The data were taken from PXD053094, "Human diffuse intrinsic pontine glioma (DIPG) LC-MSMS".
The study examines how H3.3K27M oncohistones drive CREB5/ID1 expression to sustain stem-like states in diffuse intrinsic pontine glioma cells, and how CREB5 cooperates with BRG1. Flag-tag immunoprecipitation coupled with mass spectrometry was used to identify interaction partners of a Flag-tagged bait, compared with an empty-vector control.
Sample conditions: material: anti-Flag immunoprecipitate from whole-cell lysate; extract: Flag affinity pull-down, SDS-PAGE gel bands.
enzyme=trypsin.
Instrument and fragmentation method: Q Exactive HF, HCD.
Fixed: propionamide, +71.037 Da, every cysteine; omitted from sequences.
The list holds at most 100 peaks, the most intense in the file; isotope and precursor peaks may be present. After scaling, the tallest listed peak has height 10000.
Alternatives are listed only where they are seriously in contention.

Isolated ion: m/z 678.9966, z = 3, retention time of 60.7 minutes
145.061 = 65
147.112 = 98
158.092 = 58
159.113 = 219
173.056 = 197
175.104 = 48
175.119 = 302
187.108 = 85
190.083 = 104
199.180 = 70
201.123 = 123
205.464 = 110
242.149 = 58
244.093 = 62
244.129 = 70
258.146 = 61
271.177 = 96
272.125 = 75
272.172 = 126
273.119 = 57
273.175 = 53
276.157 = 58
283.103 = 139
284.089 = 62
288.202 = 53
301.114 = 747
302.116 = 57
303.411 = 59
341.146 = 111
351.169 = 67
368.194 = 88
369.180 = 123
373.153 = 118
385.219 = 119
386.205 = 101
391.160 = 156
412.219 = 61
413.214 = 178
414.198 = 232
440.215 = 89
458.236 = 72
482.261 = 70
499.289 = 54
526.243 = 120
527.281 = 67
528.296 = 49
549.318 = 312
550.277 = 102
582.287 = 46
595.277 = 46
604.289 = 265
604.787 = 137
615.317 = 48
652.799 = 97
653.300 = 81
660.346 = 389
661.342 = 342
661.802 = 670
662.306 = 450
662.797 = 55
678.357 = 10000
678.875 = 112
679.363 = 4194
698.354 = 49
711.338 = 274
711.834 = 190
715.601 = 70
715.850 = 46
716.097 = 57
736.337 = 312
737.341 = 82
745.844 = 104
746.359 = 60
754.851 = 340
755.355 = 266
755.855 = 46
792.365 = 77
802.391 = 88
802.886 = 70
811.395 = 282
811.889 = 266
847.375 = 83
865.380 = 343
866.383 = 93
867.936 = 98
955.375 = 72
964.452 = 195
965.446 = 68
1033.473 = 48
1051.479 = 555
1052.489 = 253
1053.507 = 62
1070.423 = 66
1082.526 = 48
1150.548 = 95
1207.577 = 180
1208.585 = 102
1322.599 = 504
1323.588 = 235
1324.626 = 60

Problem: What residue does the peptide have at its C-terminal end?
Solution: Lysine (K).

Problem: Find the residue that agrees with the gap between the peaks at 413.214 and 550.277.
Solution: The distance between the peaks is 137.063, which fits the residue mass of histidine (H), 137.059.

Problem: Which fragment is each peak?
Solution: 147.112: y1 +K, 276.157: y2 +E, 413.214: y3 +H, 550.277: y4 +H, 736.337: y6 +GE, 865.380: y7 +E, 964.452: y8 +V, 1051.479: y9 +S, 526.243: y9 2+, 1150.548: y10 +V, 1207.577: y11 +G, 604.289: y11 2+, 1322.599: y12 +N[+0.9840], 661.802: y12 2+, 711.338: y13 2+ +V, 754.851: y14 2+ +S, 811.395: y15 2+ +L, 867.936: y16 2+ +L, 173.056: b2 +GD, 301.114: b3 +Q, 414.198: b4 +L, 527.281: b5 +L, 258.146: y2-H2O, 847.375: y7-H2O, 1033.473: y9-H2O, 595.277: y11-H2O 2+, 652.799: y12-H2O 2+, 745.844: y14-H2O 2+, 802.391: y15-H2O 2+, 283.103: b3-H2O, 284.089: b3-NH3, 145.061: a2, 273.119: a3, 386.205: a4, 499.289: a5, 159.113: int SV-CO, 187.108: int SV, 201.123: int LS, 242.149: int QL, 244.093: int DQ, 244.129: int GVS, 272.125: int VN[+0.9840]G, 302.116: b3 M+1, 604.787: y11 2+ M+1, 653.300: y12-H2O 2+ M+1, 662.306: y12 2+ M+1, 711.834: y13 2+ M+1, 737.341: y6 M+1, 755.355: y14 2+ M+1, 755.855: y14 2+ M+2, 802.886: y15-H2O 2+ M+1, 811.889: y15 2+ M+1, 866.383: y7 M+1, 1052.489: y9 M+1, 1208.585: y11 M+1

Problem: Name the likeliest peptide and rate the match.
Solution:
1. GDQLLSVN[+0.9840]GVSVEGEHHEK (high, 99%)

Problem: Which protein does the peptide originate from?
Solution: Protein lin-7 homolog A (LIN7A, O14910), residues 152 to 170; number of other genes with the same peptide: 1.

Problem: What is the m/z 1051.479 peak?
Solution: The ion at m/z 1051.479 is y9, corresponding to the last 9 residues (SVEGEHHEK), charge 1+.

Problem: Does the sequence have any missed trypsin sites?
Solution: Missed sites: 0.

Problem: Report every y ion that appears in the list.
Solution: y1, y2, y3, y4, y6, y7, y8, y9, y10, y11, y12, y13, y14, y15 and y16.